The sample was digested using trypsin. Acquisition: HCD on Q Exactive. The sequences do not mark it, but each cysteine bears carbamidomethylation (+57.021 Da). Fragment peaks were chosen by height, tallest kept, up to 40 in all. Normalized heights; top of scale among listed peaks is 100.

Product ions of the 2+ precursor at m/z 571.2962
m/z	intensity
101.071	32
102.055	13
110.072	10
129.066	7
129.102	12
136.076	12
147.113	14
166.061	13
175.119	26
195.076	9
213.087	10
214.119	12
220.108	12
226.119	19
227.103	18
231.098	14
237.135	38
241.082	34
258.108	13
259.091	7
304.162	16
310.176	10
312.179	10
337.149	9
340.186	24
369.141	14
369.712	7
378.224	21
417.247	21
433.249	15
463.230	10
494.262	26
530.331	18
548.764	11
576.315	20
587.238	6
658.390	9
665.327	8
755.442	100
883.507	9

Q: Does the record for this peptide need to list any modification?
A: No modifications to list.

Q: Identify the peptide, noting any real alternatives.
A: EEQPQLLER - firm, 99%

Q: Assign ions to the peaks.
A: 101.071 [Imm-Q] | 102.055 [a1] | 175.119 [y1] | 226.119 [int QP] | 231.098 [a2] | 241.082 [b2-H2O] | 258.108 [int EQ] | 259.091 [b2] | 304.162 [y2] | 369.141 [b3-H2O] | 369.712 [y6-NH3 2+] | 378.224 [y6 2+] | 417.247 [y3] | 433.249 [y7-H2O 2+] | 530.331 [y4] | 658.390 [y5] | 755.442 [y6] | 883.507 [y7]
Probable co-eluting peptide: VHPEIINENGNPSYK (3+, m/z 570.96): 147.113 [y1] | 237.135 [b2] | 310.176 [y2] | 463.230 [b4] | 494.262 [y4] | 576.315 [b5] | 665.327 [y6]